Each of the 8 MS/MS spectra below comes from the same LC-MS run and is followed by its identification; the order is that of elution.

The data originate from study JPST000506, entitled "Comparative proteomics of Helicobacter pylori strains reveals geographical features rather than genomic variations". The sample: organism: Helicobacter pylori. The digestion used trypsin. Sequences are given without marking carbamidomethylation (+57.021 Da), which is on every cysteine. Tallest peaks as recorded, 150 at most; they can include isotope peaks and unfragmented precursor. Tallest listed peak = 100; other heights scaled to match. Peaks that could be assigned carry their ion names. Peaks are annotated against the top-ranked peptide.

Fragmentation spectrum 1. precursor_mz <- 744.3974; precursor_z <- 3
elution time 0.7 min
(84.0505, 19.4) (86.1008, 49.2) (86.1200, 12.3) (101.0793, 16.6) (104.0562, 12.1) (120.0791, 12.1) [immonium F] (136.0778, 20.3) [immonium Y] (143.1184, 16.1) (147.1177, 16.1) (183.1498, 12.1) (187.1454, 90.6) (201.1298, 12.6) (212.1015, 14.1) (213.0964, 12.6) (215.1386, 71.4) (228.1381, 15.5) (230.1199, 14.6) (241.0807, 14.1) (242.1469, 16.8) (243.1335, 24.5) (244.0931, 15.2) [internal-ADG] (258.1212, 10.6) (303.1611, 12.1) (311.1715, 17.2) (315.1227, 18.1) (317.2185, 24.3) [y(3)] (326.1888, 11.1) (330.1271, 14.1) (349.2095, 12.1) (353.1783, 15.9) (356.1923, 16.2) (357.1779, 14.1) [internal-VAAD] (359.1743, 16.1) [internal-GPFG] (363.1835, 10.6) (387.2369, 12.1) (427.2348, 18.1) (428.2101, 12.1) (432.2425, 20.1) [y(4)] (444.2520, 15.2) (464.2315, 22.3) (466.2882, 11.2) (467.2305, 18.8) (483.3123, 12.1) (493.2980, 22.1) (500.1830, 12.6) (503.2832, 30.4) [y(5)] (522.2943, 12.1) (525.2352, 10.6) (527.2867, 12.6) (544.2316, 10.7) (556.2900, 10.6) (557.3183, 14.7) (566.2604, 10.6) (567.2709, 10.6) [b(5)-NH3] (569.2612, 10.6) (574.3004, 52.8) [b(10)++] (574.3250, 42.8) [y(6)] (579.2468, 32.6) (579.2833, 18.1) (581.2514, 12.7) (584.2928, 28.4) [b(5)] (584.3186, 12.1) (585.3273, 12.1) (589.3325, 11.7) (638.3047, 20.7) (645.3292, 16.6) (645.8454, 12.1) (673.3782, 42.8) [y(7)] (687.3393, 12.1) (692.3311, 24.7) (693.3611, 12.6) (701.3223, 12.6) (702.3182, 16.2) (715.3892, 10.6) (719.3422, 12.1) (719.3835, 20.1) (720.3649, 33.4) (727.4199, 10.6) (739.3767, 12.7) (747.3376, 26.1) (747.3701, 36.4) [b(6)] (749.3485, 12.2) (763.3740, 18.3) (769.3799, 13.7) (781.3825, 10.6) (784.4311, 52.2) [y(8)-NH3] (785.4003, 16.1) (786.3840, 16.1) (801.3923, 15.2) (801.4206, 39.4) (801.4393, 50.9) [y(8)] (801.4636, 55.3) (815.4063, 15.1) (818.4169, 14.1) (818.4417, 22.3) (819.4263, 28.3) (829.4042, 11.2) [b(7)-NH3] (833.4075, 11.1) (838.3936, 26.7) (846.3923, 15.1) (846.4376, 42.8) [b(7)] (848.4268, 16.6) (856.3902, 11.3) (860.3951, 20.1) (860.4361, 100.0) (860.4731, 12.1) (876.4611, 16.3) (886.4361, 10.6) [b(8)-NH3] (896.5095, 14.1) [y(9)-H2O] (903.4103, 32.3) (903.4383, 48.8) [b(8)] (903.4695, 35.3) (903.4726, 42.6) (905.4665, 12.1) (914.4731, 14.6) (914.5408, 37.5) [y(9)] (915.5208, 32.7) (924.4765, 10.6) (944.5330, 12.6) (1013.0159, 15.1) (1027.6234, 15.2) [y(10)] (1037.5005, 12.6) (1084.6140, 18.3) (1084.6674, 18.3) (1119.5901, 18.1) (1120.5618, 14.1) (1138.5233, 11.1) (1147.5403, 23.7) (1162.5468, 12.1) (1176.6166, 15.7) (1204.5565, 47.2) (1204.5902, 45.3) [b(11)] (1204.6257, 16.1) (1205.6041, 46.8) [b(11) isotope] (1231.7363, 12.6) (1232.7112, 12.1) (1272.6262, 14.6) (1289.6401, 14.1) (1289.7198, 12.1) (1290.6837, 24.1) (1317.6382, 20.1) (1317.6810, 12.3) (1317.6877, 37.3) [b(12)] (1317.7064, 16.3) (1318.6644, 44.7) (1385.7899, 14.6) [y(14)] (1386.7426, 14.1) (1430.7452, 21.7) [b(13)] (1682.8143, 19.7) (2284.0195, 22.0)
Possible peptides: {"RLGPCYVGPFGLLQVAADGIK": 0.99}
Calculated mass: 2230.1932 Da; Protein's organism: Helicobacter pylori

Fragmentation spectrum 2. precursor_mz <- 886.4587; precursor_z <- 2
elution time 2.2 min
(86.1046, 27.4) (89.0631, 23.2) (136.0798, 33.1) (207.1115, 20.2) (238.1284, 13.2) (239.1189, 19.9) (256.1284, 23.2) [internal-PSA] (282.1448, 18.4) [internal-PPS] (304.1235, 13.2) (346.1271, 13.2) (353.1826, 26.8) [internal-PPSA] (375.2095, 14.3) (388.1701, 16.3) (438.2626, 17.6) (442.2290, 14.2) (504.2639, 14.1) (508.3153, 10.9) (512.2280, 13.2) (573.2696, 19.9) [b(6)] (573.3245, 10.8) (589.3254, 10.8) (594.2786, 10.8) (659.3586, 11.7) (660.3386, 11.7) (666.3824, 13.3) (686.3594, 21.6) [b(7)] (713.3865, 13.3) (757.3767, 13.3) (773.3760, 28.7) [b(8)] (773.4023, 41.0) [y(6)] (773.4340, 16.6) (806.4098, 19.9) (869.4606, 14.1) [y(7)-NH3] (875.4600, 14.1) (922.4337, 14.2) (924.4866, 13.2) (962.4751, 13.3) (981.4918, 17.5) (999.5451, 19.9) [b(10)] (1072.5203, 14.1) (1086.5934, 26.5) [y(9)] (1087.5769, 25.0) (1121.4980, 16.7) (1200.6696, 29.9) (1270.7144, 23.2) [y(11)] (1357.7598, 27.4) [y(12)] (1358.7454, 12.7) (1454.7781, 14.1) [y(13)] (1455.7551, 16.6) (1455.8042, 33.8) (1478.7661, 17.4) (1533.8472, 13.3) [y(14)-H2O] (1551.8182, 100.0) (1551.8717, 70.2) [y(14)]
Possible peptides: {"GYPPSALSLLPQLMER": 0.90}
Calculated mass: 1770.9338 Da; Protein's organism: Helicobacter pylori

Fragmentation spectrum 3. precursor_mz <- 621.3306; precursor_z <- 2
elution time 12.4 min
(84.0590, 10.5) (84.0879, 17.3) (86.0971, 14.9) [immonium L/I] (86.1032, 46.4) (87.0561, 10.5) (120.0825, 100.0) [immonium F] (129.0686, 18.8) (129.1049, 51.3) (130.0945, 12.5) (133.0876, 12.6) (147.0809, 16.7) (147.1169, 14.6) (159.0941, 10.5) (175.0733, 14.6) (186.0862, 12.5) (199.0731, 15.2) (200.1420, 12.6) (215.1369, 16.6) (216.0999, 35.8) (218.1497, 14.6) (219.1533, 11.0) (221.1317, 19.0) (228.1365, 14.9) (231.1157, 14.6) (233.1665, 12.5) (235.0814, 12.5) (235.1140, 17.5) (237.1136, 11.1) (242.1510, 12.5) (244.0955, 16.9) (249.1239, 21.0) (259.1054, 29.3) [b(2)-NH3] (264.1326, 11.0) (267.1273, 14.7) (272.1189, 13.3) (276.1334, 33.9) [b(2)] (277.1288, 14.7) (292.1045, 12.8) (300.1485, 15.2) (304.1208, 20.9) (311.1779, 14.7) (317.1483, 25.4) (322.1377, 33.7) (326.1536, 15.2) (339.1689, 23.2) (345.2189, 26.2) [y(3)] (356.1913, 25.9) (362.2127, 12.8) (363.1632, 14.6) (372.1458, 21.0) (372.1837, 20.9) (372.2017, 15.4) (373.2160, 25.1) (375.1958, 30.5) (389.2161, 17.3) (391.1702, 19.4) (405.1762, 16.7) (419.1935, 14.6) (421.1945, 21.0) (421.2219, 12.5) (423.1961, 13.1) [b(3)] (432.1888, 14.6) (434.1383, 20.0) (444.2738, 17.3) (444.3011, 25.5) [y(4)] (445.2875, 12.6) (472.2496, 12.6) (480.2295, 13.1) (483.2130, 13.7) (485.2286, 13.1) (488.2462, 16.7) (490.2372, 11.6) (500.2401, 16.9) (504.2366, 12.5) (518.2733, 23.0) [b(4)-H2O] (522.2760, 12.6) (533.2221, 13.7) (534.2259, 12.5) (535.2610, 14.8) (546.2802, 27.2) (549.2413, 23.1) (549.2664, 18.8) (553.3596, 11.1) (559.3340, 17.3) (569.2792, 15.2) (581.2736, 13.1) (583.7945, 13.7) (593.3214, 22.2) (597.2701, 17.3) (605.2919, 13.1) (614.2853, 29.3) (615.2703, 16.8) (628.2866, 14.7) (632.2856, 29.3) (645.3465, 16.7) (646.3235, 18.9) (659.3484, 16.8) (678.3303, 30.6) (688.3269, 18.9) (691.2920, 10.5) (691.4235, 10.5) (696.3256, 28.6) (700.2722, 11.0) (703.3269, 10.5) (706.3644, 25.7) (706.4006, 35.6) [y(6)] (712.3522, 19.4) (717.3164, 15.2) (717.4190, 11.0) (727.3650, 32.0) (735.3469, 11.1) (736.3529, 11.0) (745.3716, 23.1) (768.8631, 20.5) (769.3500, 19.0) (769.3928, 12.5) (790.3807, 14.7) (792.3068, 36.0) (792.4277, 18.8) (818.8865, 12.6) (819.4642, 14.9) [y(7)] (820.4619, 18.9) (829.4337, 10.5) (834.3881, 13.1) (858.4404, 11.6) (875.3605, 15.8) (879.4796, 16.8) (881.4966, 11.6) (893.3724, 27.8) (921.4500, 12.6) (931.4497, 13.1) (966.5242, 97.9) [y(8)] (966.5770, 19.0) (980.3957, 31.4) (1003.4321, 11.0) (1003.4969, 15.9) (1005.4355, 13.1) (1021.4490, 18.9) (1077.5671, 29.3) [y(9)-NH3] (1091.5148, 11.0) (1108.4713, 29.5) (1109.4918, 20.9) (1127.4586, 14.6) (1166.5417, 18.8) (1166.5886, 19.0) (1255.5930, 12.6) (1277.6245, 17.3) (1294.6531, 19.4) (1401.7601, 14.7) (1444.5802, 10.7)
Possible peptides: {"FQFLFDVGLR": 0.98}
Calculated mass: 1240.6604 Da

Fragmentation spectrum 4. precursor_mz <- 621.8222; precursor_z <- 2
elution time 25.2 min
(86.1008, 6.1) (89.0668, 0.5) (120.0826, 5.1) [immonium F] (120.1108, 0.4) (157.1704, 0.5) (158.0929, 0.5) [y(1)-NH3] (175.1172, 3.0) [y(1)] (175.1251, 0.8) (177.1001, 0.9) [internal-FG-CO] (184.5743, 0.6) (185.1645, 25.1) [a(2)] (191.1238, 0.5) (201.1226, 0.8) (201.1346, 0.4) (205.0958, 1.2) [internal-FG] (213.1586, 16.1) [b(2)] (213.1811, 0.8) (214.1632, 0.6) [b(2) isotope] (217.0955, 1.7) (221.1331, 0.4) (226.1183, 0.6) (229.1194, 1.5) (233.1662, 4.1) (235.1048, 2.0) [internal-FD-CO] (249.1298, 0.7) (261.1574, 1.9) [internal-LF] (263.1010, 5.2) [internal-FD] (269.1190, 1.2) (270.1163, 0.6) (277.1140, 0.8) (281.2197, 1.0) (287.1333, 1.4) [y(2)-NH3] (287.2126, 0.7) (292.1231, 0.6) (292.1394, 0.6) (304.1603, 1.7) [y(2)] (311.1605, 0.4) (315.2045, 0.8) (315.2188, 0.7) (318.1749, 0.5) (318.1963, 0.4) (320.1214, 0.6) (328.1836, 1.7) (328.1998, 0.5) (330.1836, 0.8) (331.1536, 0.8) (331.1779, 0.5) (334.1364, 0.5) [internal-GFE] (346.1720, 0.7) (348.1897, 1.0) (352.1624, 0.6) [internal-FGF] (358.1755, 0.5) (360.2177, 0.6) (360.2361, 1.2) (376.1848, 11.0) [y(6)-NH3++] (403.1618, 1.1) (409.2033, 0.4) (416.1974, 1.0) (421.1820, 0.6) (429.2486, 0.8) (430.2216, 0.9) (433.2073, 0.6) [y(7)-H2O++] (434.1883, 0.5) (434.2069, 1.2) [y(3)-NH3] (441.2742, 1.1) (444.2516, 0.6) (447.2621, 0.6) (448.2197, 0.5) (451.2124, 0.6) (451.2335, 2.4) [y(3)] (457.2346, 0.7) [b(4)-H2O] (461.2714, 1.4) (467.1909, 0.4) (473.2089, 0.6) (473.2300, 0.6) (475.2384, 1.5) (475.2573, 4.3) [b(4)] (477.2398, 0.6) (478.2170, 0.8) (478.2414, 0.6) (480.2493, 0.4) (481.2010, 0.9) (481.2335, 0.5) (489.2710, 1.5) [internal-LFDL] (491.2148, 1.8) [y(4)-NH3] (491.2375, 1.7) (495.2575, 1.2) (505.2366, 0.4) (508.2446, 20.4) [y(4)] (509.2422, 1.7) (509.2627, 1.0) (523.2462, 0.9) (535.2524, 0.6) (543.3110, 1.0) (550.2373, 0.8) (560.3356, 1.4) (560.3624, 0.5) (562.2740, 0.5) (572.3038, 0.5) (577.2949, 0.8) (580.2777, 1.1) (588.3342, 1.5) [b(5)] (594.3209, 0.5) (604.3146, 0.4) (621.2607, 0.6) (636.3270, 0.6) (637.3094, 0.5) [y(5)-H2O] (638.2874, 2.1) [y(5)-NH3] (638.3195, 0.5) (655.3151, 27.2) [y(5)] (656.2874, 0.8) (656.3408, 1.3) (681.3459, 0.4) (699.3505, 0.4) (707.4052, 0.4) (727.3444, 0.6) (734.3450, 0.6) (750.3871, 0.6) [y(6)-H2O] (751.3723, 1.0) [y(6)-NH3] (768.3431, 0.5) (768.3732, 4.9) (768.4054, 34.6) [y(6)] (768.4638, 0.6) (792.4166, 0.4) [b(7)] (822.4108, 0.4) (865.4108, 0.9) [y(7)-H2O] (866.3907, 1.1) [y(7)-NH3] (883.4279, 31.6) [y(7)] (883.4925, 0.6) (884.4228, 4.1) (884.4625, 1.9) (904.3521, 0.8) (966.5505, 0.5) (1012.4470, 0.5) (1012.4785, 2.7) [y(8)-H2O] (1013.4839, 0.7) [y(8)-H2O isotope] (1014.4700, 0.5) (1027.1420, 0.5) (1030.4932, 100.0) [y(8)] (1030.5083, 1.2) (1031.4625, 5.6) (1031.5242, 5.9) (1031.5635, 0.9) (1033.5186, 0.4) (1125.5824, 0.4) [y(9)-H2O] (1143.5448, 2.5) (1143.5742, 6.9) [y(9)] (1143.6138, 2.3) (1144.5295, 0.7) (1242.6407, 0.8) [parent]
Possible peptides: {"VLFDLFGFER": 0.99}
Calculated mass: 1241.6445 Da

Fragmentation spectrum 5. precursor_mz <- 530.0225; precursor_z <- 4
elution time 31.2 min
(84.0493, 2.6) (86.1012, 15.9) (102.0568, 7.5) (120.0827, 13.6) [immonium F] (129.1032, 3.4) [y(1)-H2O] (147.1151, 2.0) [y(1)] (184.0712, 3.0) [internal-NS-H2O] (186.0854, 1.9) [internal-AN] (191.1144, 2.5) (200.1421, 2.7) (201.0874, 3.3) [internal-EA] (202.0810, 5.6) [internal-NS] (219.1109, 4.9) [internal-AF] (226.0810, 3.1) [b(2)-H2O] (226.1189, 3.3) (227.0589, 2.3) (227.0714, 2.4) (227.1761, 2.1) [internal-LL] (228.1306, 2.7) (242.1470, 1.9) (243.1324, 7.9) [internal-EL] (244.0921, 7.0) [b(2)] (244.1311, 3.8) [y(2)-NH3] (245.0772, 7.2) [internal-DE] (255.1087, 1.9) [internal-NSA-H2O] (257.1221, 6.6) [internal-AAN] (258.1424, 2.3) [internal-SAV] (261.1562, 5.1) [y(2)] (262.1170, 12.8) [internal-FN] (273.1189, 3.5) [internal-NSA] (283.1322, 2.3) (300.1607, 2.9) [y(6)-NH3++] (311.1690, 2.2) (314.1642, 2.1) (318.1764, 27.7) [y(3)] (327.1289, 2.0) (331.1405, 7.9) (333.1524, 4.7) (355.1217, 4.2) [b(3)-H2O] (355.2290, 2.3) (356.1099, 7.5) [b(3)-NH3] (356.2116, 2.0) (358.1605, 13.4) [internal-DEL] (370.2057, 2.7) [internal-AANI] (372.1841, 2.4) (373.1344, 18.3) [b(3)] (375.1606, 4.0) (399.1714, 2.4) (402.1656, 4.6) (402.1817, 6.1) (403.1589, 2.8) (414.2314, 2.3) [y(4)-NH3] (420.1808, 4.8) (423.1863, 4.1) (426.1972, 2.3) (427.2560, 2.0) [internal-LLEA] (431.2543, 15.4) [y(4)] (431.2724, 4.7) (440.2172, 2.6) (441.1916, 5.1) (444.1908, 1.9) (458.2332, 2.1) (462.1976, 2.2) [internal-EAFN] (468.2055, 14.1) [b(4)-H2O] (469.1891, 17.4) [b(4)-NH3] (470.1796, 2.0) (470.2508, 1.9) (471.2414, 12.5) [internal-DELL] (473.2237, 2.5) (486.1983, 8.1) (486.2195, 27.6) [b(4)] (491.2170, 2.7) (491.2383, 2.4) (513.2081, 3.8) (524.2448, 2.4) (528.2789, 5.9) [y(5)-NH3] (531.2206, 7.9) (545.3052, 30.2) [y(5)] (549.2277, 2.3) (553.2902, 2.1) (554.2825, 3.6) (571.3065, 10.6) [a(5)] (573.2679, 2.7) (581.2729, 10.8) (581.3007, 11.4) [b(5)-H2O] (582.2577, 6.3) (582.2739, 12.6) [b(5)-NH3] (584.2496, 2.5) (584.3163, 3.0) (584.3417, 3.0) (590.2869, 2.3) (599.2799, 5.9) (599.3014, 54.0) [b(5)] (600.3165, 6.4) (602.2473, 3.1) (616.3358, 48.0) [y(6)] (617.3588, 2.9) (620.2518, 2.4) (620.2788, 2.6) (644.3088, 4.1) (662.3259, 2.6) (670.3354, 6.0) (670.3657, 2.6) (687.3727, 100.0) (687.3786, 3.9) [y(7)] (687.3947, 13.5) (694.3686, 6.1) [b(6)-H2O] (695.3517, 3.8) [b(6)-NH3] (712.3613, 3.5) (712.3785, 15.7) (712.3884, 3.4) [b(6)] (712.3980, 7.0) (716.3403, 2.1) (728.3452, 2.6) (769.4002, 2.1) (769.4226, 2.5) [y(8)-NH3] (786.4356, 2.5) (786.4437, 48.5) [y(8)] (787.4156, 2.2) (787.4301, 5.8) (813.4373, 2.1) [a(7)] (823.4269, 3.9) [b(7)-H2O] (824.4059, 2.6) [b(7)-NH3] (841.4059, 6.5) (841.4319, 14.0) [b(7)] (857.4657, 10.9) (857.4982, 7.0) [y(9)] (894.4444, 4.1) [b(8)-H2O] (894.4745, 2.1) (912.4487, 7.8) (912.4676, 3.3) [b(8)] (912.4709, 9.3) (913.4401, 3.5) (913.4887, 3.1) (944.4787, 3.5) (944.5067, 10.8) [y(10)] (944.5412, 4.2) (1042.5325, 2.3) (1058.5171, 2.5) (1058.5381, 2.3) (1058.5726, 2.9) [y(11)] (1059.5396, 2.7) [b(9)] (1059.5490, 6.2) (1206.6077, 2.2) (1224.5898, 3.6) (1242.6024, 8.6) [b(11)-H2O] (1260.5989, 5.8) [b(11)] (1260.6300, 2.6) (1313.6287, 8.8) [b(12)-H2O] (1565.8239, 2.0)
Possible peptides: {"QDELLLEAFNSAVAANIGNK": 0.99}
Calculated mass: 2116.0800 Da

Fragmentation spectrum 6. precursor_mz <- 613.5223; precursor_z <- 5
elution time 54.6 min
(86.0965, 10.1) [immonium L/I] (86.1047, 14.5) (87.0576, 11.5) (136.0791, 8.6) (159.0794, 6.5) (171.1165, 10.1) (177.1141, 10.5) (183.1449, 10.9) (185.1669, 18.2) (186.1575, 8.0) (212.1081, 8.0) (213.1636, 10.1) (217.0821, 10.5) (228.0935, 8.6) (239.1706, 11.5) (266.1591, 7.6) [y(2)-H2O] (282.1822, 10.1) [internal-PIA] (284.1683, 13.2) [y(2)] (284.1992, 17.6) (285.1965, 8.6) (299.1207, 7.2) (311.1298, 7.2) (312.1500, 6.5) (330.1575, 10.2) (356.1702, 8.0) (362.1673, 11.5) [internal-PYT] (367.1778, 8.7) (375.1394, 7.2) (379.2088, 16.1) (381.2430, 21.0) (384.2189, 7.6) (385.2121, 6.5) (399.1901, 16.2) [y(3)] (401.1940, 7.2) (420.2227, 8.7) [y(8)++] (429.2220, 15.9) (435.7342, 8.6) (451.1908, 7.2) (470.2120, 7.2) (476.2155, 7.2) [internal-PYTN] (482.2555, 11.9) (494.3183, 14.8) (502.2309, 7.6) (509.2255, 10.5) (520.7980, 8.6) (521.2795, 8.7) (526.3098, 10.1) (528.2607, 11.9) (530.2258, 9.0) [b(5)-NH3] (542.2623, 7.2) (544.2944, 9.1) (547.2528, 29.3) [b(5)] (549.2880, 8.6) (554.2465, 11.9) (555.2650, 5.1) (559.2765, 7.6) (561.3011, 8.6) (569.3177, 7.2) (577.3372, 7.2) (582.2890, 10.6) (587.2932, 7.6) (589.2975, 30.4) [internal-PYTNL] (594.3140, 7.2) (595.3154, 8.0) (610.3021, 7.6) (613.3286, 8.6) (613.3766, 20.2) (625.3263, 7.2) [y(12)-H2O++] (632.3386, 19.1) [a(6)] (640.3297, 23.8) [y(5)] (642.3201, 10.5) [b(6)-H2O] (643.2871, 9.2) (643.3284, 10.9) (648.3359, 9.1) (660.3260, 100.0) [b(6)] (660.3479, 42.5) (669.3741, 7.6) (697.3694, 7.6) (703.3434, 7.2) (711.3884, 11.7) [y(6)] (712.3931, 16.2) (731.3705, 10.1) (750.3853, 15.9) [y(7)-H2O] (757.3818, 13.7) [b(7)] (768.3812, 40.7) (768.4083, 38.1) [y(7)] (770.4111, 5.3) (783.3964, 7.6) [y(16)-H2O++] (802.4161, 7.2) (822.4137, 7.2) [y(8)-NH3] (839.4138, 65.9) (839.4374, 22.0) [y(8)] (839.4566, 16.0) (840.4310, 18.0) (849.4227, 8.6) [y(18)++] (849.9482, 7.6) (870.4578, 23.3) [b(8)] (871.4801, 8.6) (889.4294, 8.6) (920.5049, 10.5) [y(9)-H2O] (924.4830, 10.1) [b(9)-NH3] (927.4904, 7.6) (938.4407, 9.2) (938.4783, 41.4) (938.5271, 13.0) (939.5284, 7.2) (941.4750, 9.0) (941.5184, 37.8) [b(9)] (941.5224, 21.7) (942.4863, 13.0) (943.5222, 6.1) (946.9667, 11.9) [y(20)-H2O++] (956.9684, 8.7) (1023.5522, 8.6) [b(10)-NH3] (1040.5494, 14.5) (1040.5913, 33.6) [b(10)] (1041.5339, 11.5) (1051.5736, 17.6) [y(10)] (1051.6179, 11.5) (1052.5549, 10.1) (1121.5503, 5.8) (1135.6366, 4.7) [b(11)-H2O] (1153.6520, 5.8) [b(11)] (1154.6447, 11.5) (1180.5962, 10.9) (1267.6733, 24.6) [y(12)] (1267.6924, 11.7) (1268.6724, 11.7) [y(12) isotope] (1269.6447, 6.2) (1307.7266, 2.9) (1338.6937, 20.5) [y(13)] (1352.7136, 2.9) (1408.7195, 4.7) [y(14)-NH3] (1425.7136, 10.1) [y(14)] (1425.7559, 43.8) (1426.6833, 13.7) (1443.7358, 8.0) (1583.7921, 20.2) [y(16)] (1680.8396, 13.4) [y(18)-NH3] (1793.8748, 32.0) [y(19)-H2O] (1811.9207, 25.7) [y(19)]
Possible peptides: {"APYTNLPIAVLVNGGSASASEIVAGALQDHK": 0.99}
Calculated mass: 3062.6037 Da

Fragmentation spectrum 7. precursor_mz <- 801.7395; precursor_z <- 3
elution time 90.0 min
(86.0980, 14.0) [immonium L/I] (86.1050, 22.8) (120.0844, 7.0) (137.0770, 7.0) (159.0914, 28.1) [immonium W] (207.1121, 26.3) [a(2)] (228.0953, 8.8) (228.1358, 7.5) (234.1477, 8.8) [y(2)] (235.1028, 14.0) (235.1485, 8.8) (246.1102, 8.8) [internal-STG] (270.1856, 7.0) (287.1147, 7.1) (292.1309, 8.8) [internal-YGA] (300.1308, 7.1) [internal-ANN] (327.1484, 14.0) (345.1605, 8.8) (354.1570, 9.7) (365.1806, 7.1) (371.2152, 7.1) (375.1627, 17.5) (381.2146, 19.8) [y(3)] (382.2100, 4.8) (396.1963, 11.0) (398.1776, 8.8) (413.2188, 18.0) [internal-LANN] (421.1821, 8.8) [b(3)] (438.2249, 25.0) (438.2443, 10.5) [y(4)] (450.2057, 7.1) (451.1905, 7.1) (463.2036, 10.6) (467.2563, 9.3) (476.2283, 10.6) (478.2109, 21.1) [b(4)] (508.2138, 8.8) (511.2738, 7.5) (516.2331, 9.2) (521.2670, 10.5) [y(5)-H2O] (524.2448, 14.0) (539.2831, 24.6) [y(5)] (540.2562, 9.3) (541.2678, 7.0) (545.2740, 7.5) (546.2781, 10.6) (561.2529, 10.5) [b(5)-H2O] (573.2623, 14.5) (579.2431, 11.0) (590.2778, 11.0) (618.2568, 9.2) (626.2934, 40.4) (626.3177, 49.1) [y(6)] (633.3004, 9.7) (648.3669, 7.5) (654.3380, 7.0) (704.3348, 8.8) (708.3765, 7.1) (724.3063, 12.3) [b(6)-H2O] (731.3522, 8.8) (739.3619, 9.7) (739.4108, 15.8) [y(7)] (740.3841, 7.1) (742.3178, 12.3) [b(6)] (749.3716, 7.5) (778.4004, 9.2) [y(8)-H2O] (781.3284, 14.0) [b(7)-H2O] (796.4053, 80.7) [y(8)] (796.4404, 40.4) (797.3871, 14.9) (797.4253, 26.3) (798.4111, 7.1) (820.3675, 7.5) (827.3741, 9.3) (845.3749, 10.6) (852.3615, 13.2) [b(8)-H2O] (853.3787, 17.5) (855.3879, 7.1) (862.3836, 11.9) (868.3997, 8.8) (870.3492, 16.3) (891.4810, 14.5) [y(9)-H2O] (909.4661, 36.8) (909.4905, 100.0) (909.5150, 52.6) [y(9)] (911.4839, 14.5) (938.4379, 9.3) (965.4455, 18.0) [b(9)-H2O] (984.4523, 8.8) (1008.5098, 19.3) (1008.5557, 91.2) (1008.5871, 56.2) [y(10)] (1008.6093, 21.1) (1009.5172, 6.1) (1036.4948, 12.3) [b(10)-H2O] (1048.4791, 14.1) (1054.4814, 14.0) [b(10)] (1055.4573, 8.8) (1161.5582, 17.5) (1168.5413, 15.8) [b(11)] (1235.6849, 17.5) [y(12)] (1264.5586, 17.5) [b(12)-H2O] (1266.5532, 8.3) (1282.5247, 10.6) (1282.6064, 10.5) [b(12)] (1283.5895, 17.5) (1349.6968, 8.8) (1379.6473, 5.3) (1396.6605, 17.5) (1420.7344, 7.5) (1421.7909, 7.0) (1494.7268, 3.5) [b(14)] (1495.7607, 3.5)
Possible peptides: {"AYWGTYGALANNIVIGLSTGFSK": 0.99}
Calculated mass: 2402.2270 Da; Protein's organism: Helicobacter pylori

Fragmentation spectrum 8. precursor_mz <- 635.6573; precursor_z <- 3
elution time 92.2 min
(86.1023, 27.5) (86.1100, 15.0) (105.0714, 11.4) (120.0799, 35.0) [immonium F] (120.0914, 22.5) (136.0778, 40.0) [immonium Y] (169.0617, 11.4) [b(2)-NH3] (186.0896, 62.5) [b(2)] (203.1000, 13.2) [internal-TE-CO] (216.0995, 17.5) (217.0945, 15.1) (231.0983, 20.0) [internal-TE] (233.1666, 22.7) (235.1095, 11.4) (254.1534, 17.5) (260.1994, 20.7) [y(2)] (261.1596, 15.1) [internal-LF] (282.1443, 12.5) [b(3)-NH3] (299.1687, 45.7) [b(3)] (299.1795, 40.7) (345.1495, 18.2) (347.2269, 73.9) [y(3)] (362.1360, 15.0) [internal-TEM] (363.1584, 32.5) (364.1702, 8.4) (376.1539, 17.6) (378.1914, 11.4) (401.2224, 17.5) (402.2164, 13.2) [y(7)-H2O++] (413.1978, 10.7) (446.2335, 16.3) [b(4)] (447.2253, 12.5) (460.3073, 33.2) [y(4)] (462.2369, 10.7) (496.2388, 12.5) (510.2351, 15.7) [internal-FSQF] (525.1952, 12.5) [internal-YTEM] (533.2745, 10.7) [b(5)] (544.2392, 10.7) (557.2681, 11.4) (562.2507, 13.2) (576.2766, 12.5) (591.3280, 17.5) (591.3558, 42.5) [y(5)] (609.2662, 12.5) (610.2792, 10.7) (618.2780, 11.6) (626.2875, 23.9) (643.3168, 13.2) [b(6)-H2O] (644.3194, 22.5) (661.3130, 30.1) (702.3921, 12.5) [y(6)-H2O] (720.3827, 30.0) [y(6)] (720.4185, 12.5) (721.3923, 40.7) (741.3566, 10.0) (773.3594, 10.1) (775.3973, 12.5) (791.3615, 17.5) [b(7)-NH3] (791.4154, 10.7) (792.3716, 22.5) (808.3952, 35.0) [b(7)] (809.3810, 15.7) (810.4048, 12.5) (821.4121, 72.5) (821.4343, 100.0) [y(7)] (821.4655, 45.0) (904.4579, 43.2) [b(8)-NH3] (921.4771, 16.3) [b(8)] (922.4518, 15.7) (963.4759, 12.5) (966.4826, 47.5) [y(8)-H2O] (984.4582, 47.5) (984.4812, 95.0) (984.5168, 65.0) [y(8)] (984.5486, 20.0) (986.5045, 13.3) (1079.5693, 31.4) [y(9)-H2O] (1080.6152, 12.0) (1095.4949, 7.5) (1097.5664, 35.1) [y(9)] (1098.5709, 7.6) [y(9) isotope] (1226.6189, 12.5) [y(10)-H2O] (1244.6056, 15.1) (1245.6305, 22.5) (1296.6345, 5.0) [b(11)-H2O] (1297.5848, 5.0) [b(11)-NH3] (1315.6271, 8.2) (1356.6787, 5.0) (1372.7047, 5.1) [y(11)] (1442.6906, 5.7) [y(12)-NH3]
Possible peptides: {"ANLFSQFLYTEMLSLK": 0.99}
Calculated mass: 1903.9754 Da; Protein's organism: Helicobacter pylori